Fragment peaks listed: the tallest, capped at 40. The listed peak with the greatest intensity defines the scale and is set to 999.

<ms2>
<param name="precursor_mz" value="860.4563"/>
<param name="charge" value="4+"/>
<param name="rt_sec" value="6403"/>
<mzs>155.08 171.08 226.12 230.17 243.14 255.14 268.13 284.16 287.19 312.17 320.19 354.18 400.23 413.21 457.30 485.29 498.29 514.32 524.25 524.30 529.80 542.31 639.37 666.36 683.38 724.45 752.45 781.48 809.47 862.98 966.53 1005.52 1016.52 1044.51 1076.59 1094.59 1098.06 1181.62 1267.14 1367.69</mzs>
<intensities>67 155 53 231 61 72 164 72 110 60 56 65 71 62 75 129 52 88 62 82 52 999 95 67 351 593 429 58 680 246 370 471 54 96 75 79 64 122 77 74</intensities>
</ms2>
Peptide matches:
- (tmt)-GPTGPIGPP(ox)GPAGQP(ox)GDK(tmt)GESGAP(ox)GLP(ox)GIAGPR (confidence 70%)
Precursor neutral mass: 3437.796 Da
Explained peaks: {"155.08": "internal-GP", "171.08": "internal-P(ox)G", "226.12": "internal-GPA", "230.17": "whole tag", "255.14": "y2-NH3", "268.13": "internal-GPP(ox)", "284.16": "internal-P(ox)GL", "287.19": "b1", "312.17": "y3-NH3", "354.18": "internal-PAGQ", "400.23": "y4", "457.30": "a3", "485.29": "b3", "514.32": "a4", "524.25": "internal-P(ox)GPAGQ", "524.30": "b4-H2O", "542.31": "b4", "639.37": "b5", "666.36": "y7-NH3", "683.38": "y7", "724.45": "a6", "752.45": "b6", "781.48": "a7", "809.47": "b7", "862.98": "y16²⁺", "966.53": "y10", "1005.52": "y19²⁺", "1076.59": "b10", "1094.59": "y12", "1098.06": "y21²⁺", "1181.62": "y13", "1267.14": "y25²⁺", "1367.69": "y15"}

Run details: The sample is from Sus scrofa domesticus. Recorded for this sample: material: lung tissue; tmt mix: control and hydrogen sulfide inhalation lung samples; fraction: fraction 4. Digestion of the proteins employed trypsin. Note that the data were acquired on Orbitrap Fusion Lumos with HCD fragmentation.